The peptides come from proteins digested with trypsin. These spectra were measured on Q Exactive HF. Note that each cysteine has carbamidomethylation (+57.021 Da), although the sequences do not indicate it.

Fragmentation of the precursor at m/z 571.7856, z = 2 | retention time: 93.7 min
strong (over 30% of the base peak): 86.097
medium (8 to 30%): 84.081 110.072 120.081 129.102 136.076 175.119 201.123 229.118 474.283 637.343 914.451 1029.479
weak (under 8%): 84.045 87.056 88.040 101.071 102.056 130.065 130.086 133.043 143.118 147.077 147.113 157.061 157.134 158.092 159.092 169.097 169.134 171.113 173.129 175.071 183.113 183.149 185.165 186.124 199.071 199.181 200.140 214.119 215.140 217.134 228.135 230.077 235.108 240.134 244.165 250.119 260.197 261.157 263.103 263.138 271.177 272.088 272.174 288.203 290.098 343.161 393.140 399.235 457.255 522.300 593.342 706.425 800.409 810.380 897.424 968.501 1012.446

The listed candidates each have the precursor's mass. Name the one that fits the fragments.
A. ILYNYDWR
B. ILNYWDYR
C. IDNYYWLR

IDNYYWLR, option C.

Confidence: high
Fragment ions:
* 86.10 = Imm-L/I
* 136.08 = Imm-Y
* 175.12 = y1
* 1029.48 = y7
* 637.34 = y4
* 229.12 = b2
* 914.45 = y6
* 201.12 = a2
* 474.28 = y3
* 800.41 = y5
* 288.20 = y2
* 87.06 = Imm-N
* 159.09 = Imm-W
* 230.08 = int DN
* 343.16 = b3
* 457.26 = y3-17
* 1012.45 = y7-17
* 271.18 = y2-17
* 393.14 = int DNY
* 158.09 = y1-17
* 897.42 = y6-17
* 88.04 = Imm-D